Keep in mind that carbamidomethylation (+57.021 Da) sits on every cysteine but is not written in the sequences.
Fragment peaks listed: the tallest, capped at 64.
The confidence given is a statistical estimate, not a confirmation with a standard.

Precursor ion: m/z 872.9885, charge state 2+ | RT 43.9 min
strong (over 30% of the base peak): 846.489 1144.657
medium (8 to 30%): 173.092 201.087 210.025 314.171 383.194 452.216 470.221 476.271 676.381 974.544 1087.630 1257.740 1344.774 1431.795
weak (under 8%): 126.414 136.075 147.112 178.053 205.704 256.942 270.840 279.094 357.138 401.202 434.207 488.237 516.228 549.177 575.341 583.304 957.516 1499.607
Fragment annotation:
147.112,y1
173.092,a2
201.087,b2
314.171,b3
383.194,b4-H2O
401.202,b4
470.221,b5-H2O
476.271,y4
488.237,b5
575.341,y5
583.304,b6-H2O
676.381,y6
846.489,y8
957.516,y9-NH3
974.544,y9
1087.630,y10
1144.657,y11
1257.740,y12
1344.774,y13
1431.795,y14
What it could be: {"EALSSIGIQGLTVTEVK": "high, 99%"}
Matched intensity: 80% | Measured neutral mass: 1743.962 Da | Residues the ladder does not order: E1-A2, G10-L11, T14-V16

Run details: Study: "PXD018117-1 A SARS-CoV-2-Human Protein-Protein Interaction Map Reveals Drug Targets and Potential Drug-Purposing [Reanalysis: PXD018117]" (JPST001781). Protease: trypsin. The mass spectrometer used for acquisition was Q Exactive Plus.